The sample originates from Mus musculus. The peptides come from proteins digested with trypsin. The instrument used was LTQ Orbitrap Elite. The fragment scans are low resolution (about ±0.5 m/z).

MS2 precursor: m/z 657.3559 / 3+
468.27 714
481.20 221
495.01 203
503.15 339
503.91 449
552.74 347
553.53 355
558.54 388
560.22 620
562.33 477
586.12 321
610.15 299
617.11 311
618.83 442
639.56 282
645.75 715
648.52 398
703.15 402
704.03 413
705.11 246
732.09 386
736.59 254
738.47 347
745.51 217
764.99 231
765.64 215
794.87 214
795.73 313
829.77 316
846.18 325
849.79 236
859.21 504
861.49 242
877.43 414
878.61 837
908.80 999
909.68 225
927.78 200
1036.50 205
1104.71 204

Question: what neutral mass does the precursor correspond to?
The expression (m/z − 1.00728) × 3 evaluates to 1969.046 Da.

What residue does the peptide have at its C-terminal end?
K, lysine.

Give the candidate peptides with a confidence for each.
DVVQGHLQQVQQEVQVK[Label:13C(6)15N(2)] (very strong, 99%)

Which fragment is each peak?
908.80 [b16 2+]; 878.61 [y15 2+]; 859.21 [b15 2+]; 877.43 [b8]; 552.74 [b10 2+]; 738.47 [y6]; 503.15 [b9 2+]; 586.12 [y15 3+]; 617.11 [b11 2+]; 610.15 [y5]; 736.59 [y12 2+ or b13-H2O 2+]; 764.99 [y13 2+]; 481.20 [y4 or b5-H2O]; 745.51 [b13 2+]; 794.87 [b14 2+]; 1104.71 [b10]; 927.78 [y16 2+]

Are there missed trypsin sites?
None.